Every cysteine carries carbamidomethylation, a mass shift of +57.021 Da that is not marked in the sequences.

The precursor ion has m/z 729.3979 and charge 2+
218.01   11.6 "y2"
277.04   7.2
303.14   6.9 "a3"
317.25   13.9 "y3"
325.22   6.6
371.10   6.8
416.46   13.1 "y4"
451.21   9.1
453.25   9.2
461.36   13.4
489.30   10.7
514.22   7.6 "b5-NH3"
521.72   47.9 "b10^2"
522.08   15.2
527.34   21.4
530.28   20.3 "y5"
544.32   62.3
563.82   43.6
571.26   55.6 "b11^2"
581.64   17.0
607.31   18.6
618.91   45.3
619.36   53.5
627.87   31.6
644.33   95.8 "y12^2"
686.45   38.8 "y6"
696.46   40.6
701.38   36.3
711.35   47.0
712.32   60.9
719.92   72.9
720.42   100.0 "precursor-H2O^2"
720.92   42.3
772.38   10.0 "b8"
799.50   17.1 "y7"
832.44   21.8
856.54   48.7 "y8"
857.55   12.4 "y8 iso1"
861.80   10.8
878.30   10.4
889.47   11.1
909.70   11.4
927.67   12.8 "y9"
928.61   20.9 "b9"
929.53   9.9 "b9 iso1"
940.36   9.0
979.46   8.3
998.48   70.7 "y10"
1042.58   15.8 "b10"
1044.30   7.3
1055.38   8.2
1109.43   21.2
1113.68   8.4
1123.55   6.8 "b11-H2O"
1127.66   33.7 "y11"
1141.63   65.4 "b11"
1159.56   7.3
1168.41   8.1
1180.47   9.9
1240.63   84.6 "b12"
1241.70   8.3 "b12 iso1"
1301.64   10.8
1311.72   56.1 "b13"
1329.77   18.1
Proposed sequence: AVCEAAGLRNVVAK [99%]
Molecular formula: C61H108N20O19S; Organism: Acidithiobacillus caldus; Precursor neutral mass: 1456.781 Da; Stretches of unproven order: A1-V2

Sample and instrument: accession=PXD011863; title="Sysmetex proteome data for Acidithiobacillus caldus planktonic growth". The sample was taken from Acidithiobacillus caldus. Part of a biomining project studying planktonic and mineral-attached (biofilm) cells of acidophilic bacteria during chalcopyrite bioleaching, alone or in combinations and inoculation orders. This dataset holds proteomes of planktonic Acidithiobacillus caldus cells. Sample details: material: planktonic cells. Digested with trypsin. Measurements were performed with LTQ Orbitrap Elite as the instrument. Fragment m/z values are accurate only to about 0.5.